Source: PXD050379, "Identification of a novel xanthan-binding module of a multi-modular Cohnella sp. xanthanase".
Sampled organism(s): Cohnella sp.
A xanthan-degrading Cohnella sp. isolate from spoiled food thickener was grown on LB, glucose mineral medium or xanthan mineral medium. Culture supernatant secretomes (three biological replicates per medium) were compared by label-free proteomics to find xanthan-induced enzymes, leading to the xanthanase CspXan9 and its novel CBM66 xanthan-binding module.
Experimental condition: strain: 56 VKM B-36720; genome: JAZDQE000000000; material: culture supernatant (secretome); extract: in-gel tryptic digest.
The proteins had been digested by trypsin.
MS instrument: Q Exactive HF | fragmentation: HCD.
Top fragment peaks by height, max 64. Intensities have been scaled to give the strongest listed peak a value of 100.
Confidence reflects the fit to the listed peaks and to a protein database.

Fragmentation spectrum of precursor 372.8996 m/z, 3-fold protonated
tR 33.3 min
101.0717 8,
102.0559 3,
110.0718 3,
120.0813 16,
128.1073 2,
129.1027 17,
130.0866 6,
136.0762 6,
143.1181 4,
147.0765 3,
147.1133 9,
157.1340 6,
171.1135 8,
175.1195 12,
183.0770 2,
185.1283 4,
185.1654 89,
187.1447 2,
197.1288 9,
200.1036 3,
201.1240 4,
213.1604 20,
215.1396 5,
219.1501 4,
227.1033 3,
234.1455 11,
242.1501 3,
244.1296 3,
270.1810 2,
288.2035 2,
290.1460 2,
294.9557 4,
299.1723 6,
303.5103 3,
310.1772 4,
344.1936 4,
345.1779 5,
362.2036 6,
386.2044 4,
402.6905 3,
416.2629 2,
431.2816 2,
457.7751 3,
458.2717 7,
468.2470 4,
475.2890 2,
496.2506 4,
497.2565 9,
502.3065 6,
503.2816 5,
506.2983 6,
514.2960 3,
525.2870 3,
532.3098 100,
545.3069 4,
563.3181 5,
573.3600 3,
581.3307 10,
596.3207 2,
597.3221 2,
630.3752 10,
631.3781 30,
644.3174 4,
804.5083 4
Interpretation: LAQGLKPVYK
Confidence in the match: probable, 90%
PTMs: none
Calculated monoisotopic mass: 1115.6703 Da
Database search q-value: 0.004
Protein match: Carbamoyl phosphate synthase large chain (carB, A0ABT6TIZ2)
Position in protein: 521-530
Order not shown by the fragments: G4-K6, P7-V8
What each peak is:
ion	m/z
y(1)-H2O	129.1027
y(1)	147.1133
immonium Q	101.0717
y(8)-NH3^2	458.2717
y(9)^2	502.3065
immonium Y	136.0762
y(1)-NH3	130.0866
y(4)	506.2983
a(2)	157.1340
y(7)	804.5083
b(2)	185.1283
y(2)	310.1772
y(2)-NH3^2	147.0765